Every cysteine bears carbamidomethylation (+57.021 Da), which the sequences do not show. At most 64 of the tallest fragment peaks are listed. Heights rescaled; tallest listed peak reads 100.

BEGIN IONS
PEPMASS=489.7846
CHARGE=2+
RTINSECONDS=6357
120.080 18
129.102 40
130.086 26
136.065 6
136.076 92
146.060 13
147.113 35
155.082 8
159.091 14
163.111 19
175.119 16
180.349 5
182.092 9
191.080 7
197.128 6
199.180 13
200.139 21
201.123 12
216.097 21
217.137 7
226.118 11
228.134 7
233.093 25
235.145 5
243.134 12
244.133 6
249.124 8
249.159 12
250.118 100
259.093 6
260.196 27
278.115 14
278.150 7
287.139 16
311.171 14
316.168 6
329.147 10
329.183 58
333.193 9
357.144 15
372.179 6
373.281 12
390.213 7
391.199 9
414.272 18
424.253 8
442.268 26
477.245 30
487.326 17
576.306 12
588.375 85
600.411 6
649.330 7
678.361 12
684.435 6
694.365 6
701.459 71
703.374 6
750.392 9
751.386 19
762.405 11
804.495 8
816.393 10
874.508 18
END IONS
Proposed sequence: NYLTNLLK (0.99)
Mods: none
Precursor error: +0.1 ppm
Explained intensity: 59%
Backbone bonds with an ion: 6 of 7
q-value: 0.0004
Species: Homo sapiens
Neutral mass: 977.555 Da
Fragment annotation:
147.113: y1
260.196: y2
373.281: y3
487.326: y4
588.375: y5
701.459: y6
278.115: b2
391.199: b3
129.102: y1-H2O
130.086: y1-NH3
684.435: y6-NH3
424.253: y7-NH3^2
250.118: a2
200.139: internal NL-CO
216.097: internal TN
228.134: internal NL
311.171: internal LTN-H2O
329.183: internal LTN
442.268: internal LTNL
136.076: immonium Y

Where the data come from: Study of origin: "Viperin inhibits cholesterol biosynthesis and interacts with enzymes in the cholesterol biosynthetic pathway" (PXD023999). Sample from Homo sapiens. Sample details: strain: HEK293T; material: cells; genotype: 3x-FLAG-viperin overexpression; treatment: anti-FLAG pull-down; extract: anti-FLAG immunoprecipitation. Proteins were digested with trypsin. Tandem mass spectra were obtained on Orbitrap Fusion by means of HCD fragmentation.